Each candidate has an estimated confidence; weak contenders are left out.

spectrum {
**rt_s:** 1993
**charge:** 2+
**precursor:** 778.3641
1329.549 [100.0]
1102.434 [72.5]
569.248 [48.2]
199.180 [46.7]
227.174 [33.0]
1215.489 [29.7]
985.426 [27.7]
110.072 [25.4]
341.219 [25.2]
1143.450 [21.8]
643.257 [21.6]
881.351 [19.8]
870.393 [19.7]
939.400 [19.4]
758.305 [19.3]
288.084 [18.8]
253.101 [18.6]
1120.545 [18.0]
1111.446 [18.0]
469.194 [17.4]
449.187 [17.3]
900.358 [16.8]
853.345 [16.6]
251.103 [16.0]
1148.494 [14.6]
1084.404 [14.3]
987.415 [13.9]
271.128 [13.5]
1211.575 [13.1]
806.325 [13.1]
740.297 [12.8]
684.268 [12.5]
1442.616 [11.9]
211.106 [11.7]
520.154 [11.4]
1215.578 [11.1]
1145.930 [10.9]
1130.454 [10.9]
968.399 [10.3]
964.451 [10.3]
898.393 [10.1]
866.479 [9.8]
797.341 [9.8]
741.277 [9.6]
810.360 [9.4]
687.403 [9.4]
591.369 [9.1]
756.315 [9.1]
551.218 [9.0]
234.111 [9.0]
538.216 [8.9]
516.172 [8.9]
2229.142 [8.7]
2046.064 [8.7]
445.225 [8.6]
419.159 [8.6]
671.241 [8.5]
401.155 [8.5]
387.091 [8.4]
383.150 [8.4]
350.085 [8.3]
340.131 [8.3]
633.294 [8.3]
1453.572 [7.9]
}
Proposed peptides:
  LINLDSCIDHSYY (prob. 0.99)
Modified residues: none
Error: +7.2 ppm
Bond coverage: 10 of 12
From protein: Bis(5'-adenosyl)-triphosphatase ENPP4 (ENPP4, Q9Y6X5)
Location: 248-260
Taxon: Homo sapiens
Neutral mass: 1554.714 Da
Peak labels: 110.072 immonium H | 199.180 a_2 | 227.174 b_2 | 251.103 int(SY) | 340.131 int(DHS) | 341.219 b_3 | 419.159 int(LDSC) | 469.194 int(CIDH) | 551.218 y_4-18 | 569.248 y_4 | 684.268 y_5 | 797.341 y_6 | 900.358 y_7 | 987.415 y_8 | 1084.404 y_9-18 | 1102.434 y_9 | 1211.575 b_11 | 1215.489 y_10 | 1329.549 y_11 | 1442.616 y_12

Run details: Species of origin: Homo sapiens. Experimental condition: run type: fraction series; strain: IHW09063; material: HLA-homozygous B lymphoblastoid cells; medium: RPMI with 15% fetal bovine serum and sodium pyruvate; extract: HLA-DQ-bound peptides (SPVL3 antibody affinity eluate); fraction: RP-HPLC fraction 24. Protease digestion: not performed. Acquisition instrument: TripleTOF 5600.